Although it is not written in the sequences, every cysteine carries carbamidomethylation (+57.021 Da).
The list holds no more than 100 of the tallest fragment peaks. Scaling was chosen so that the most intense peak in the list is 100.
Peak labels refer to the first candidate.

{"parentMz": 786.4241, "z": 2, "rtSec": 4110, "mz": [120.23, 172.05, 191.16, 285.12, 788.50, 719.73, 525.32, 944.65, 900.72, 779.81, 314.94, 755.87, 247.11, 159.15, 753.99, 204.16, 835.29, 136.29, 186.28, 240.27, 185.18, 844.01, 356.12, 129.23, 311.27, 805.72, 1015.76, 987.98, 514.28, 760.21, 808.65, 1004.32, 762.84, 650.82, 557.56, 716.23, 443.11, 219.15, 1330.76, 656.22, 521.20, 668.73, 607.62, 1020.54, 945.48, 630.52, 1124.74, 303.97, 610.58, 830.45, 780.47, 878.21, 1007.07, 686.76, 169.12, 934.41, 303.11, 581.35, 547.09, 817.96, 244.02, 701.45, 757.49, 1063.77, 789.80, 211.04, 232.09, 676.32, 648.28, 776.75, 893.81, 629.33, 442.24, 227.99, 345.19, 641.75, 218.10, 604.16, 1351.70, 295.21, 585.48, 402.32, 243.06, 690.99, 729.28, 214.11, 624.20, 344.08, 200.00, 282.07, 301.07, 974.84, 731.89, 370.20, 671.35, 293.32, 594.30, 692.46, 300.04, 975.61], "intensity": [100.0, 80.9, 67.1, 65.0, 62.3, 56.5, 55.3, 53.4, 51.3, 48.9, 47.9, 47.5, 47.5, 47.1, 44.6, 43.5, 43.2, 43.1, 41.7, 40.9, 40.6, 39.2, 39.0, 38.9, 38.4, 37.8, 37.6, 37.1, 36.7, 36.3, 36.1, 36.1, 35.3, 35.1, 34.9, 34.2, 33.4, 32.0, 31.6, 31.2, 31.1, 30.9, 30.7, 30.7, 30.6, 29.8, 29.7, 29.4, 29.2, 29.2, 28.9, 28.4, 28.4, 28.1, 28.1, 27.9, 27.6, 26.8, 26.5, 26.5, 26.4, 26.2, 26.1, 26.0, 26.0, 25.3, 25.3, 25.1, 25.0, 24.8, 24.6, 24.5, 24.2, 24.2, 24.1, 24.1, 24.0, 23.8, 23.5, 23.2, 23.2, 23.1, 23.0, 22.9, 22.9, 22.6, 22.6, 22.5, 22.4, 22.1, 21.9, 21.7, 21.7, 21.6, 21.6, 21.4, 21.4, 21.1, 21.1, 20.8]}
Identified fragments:
- b1, 172.05
- b2, 285.12
- y8, 788.50
- y10, 944.65
- y2, 204.16
- b3, 356.12
- y11, 1015.76
- b4, 443.11
- y10+i, 945.48
- y3, 303.11
- b14-NH3, 1351.70
- y4, 402.32
What it could be:
* [+43.0058]-QIASNAGVEGSIVVGK, probability 40%
* other, probability 60%
Measured neutral mass: 1570.834 Da

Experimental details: Taxon: Methylorubrum extorquens PA1. Recorded for this sample: strain: PA1; material: bacterial cells. Proteolysis: trypsin. Instrument: Orbitrap Fusion; fragmentation: HCD. Fragment masses are of low resolution, good to about 0.5 m/z.